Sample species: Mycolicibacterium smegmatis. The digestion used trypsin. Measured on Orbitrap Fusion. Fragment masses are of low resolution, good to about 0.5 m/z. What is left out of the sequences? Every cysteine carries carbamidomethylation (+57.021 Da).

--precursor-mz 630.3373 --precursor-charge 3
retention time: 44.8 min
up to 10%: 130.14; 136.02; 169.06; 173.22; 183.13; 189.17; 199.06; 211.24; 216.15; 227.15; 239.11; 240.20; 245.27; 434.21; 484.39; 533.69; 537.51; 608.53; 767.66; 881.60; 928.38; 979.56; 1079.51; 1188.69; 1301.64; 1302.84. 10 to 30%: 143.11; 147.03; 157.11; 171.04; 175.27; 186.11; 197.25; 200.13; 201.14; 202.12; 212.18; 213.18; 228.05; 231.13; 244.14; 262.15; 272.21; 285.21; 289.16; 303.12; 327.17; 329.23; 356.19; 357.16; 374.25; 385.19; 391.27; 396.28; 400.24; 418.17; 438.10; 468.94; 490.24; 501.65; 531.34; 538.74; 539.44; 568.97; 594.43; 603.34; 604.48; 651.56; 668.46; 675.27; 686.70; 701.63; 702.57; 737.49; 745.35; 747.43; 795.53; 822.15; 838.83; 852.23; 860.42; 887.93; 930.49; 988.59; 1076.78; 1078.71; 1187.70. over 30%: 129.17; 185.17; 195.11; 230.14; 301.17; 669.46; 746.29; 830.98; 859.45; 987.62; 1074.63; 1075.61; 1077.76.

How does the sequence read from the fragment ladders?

A neutral mass of 1887.990 Da follows from the precursor at m/z 630.3373 with charge 3+.

The y ions, taken from the C-terminus, build up from water plus a proton (19.018):
y1 147.03: +128.01 = K/Q
y2 262.15: +115.12 = D
y3 391.27: +129.12 = E
y4 490.24: +98.97 = V
y6 675.27: +185.03 = maybe A + N, or G + K/Q; order not shown
y7 746.29: +71.02 = A
y8 859.45: +113.16 = L/I
y9 930.49: +71.04 = A
y10 987.62: +57.13 = G
y11 1074.63: +87.01 = S
y12 1187.70: +113.07 = L/I
y13 1301.64: +113.94 = N
Delta mass, final y ion to intact peptide (MH+): 587.36 = residues not identified by this step

Reading from the N-terminal end, the b series starts at a proton (1.007):
b2 230.14: +229.13 = maybe D + N, or K/Q + T; order not shown
b3 301.17: +71.03 = A
b4 400.24: +99.07 = V

The complement of y 1301.64 lies 188.12 from b 400.24: maybe G + M, or S + T; order not shown

The steps fix {229.13}AV{188.12}NLSGALA{185.03}VED(K/Q), where a mass stands for residues that they leave open. I and L are not distinguished.

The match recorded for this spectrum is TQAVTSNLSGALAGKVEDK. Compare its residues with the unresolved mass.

TQ accounts for the 229.13 gap (calc. 229.106).
TS accounts for the 188.12 gap (calc. 188.080).
GK accounts for the 185.03 gap (calc. 185.116).
Its calculated mass is 1887.990 Da, and the precursor gives 1887.990.

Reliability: secure
Peak annotations: y(1)-H2O (129.17) | y(1) (147.03) | b(2)-H2O (212.18) | b(2) (230.14) | y(2)-H2O (244.14) | y(2) (262.15) | b(3) (301.17) | y(3) (391.27) | b(4) (400.24) | y(4) (490.24) | y(12)^2 (594.43) | y(13)^2 (651.56) | y(6) (675.27) | y(15)^2 (745.35) | y(7) (746.29) | y(7)+i (747.43) | y(8) (859.45) | y(8)+i (860.42) | y(9) (930.49) | y(10) (987.62) | y(10)+i (988.59) | y(11) (1074.63) | y(11)+i (1075.61) | y(12) (1187.70) | y(12)+i (1188.69) | y(13) (1301.64)